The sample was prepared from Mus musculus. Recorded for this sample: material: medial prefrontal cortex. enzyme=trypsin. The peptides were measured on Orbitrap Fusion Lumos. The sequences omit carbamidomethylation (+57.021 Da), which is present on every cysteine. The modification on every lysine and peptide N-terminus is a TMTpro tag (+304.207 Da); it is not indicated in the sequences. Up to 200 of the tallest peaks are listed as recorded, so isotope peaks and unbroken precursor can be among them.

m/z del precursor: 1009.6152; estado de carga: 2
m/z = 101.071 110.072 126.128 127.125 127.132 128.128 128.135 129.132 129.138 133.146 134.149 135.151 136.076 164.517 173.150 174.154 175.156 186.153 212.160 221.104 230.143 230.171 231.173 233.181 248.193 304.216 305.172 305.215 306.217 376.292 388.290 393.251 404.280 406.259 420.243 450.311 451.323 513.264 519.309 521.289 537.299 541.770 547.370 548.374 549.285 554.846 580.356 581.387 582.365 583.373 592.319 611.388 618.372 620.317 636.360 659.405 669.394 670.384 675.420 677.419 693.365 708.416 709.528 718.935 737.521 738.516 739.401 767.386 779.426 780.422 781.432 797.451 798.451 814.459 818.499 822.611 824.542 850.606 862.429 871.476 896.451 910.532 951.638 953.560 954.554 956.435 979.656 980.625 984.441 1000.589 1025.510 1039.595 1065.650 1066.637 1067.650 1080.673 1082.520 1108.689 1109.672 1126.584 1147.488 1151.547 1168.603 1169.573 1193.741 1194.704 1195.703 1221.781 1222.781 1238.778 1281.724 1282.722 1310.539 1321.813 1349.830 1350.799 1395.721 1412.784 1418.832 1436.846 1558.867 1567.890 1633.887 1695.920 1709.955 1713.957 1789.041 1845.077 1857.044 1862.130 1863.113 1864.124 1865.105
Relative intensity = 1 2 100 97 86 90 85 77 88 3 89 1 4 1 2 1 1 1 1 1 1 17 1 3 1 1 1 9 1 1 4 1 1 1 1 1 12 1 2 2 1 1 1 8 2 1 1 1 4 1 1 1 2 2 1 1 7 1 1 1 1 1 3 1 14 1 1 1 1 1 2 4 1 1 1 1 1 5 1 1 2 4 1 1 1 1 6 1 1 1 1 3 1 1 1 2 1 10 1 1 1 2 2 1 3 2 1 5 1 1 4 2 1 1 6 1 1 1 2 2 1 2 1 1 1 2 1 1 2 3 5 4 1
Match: KLEELQSMK - very strong, 99%
Monoisotopic mass: 2017.2063 Da
Precursor error: +4.7 ppm
Matched intensity: 86%
Backbone bonds with an ion: 8 of 8
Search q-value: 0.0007
Taxon: Mus musculus
Neutral mass: 2017.216 Da
Fragment matches: y1 (451.323), y2 (582.365), y3 (669.394), y4 (797.451), y5 (910.532), y6 (1039.595), y7 (1168.603), y8 (1281.724), b1 (737.521), b2 (850.606), b3 (979.656), b4 (1108.689), b4^2 (554.846), b5 (1221.781), b5^2 (611.388), b6 (1349.830), b6^2 (675.420), b7 (1436.846), b7^2 (718.935), b8 (1567.890), y4-H2O (779.426), y4-NH3 (780.422), b7-H2O (1418.832), a1 (709.528), a2 (822.611), a3 (951.638), precursor-H2O^2 (1000.589), imm Q (101.071), tag ion (305.215), reporter ion (126.128), reporter ion (127.125), reporter ion (127.132), reporter ion (128.128), reporter ion (128.135), reporter ion (129.132), reporter ion (129.138), reporter ion (133.146), reporter ion (134.149), reporter ion (135.151), tag ion 13C (306.217), y2 13C (583.373), y4 13C (798.451), b5 13C (1222.781), y8 13C (1282.722)